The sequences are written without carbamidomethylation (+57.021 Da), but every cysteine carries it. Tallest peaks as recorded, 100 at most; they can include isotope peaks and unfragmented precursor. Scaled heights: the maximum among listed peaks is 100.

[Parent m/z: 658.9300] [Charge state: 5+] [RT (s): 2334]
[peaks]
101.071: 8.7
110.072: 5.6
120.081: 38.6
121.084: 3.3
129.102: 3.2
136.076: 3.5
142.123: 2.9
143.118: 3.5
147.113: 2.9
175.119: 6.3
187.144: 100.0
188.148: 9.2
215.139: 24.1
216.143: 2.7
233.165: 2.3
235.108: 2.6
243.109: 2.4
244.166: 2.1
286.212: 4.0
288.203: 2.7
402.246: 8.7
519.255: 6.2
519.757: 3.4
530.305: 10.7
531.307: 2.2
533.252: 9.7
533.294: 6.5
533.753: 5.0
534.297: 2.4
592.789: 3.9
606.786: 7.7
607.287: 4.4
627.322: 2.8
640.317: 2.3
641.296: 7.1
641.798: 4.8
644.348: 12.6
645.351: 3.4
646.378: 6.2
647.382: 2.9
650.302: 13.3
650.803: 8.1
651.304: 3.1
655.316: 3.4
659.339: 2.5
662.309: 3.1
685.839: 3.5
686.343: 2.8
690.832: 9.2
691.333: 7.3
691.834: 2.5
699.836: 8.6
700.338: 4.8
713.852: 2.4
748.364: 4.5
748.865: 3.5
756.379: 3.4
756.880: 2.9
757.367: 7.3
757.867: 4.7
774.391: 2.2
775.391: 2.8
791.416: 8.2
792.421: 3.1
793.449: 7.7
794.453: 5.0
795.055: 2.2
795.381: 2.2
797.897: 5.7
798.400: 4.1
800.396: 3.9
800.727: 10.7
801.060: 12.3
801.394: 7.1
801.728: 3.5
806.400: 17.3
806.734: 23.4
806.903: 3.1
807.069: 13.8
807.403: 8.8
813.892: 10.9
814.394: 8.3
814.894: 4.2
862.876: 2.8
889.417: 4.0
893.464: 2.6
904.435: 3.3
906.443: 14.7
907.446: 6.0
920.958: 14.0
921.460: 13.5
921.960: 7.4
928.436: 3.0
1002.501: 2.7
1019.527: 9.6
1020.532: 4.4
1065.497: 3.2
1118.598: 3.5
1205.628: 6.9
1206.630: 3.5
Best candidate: TVEAMKTILDDLRAEDHFSVIDFNQNIR
Posterior probability: 90%
Modifications: none
Theoretical neutral mass: 3289.6401 Da
Intensity explained: 33%
Bond coverage: 11 of 27
Taxon: Homo sapiens
Identified fragments:
120.081: imm(F)
806.734: y_20^3+ iso1
806.400: y_20^3+
906.443: y_7
807.069: y_20^3+ iso2
644.348: y_5
530.305: y_4
1019.527: y_8
807.403: y_20^3+ iso3
402.246: y_3
101.071: imm(Q)
791.416: y_6
1205.628: y_10
175.119: y_1
907.446: y_7 iso1
110.072: imm(H)
1020.532: y_8 iso1
889.417: y_7-NH3
1118.598: y_9
1206.630: y_10 iso1
645.351: y_5 iso1
121.084: imm(F) iso1
792.421: y_6 iso1
627.322: y_5-NH3
288.203: y_2
1002.501: y_8-NH3
531.307: y_4 iso1
774.391: y_6-NH3

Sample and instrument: The biological source of the sample is Homo sapiens. Plasma proteomes of obese participants were profiled longitudinally across 8 weeks of low-calorie diet weight loss and one year of weight maintenance, with seven visits per participant measured in quadruplicate. Additional deeply depleted plasma samples from healthy donors were measured to build a peptide library for identification transfer. Recorded for this sample: material: blood plasma; clinical group: obesity; extract: undepleted plasma digest. These are HCD spectra.